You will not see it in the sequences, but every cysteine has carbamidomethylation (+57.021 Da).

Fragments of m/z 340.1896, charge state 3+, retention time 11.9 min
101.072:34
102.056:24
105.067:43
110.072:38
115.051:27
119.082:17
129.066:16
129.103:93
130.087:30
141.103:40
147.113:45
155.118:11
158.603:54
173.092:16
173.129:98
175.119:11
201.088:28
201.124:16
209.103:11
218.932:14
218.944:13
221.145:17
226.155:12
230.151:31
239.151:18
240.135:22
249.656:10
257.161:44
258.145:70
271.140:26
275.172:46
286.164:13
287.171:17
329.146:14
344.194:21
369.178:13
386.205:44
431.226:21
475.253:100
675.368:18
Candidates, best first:
  TK[+114.0429]SIAEQK 0.99
Precursor error: +1.5 ppm
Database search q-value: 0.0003
Protein: Short-chain dehydrogenase/reductase family 42E member 1 (SDR42E1, Q8WUS8)
Observed mass: 1017.547 Da
Fragment assignments: 101.072 [imm(Q)], 102.056 [imm(E)], 129.103 [y_1-H2O], 130.087 [y_1-NH3], 147.113 [y_1], 257.161 [y_2-H2O], 258.145 [y_2-NH3], 275.172 [y_2], 329.146 [int AEQ], 344.194 [b_2], 386.205 [y_3-H2O], 431.226 [b_3], 475.253 [y_4], 675.368 [y_6]

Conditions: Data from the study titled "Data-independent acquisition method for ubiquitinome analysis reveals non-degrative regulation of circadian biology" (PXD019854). Origin (species): Homo sapiens. Sample details: strain: U2OS; material: cells; treatment: MG132 (proteasome inhibitor); dose: 10 µM; time: 4 h; medium: DMEM with 10% fetal bovine serum; extract: diGly (K-ε-GG) antibody enrichment; fraction: pool P2. The protease here was trypsin. These are HCD spectra acquired on Q Exactive.